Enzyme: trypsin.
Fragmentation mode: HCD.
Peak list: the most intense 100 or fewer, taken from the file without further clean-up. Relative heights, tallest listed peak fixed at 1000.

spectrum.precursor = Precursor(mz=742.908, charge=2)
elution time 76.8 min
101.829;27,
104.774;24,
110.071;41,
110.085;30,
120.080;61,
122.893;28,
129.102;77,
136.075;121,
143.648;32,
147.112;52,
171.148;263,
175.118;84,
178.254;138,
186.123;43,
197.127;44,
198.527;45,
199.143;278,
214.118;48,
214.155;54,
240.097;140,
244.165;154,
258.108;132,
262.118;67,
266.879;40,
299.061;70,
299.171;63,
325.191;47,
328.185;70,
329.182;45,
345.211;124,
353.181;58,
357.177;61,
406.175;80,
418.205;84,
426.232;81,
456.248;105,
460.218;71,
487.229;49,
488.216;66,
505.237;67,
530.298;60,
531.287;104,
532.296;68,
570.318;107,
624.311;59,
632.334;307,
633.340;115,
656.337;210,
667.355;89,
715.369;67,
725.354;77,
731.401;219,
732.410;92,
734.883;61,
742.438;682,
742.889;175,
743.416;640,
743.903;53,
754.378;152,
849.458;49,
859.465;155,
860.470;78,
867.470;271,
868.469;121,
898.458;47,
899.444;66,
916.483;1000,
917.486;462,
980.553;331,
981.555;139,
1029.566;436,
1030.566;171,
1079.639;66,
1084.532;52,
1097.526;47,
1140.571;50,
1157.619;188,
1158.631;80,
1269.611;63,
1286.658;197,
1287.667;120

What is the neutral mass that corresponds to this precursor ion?
Multiplying (m/z − 1.00728) by 2 gives a neutral mass of 1483.801 Da.

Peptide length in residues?
Peptide length = 13 residues.

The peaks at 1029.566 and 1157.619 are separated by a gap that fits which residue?
It works out to 128.053, which fits glutamine (Q) (residue mass 128.059).

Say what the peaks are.
175.118 y1 | 418.205 y3 | 531.287 y4 | 632.334 y5 | 731.401 y6 | 859.465 y7 | 916.483 y8 | 1029.566 y9 | 1157.619 y10 | 1286.658 y11 | 199.143 b2 | 328.185 b3 | 456.248 b4 | 171.148 a2 | 240.097 int EQ-H2O | 258.108 int EQ | 299.171 int QLG | 329.182 int QVT | 357.177 int VEQ | 633.340 y5 13C | 732.410 y6 13C | 860.470 y7 13C | 917.486 y8 13C | 1030.566 y9 13C | 1158.631 y10 13C | 1287.667 y11 13C

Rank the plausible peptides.
* VVEQLGQVTLNER 0.99

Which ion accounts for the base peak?
m/z 916.483 is assigned as y8, that is, the last 8 residues (GQVTLNER), charge 1+.

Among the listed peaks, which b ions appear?
b2, b3 and b4.

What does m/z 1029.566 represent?
m/z 1029.566 is labelled y9, which refers to the last 9 residues (LGQVTLNER), charge 1+.

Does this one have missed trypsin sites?
No.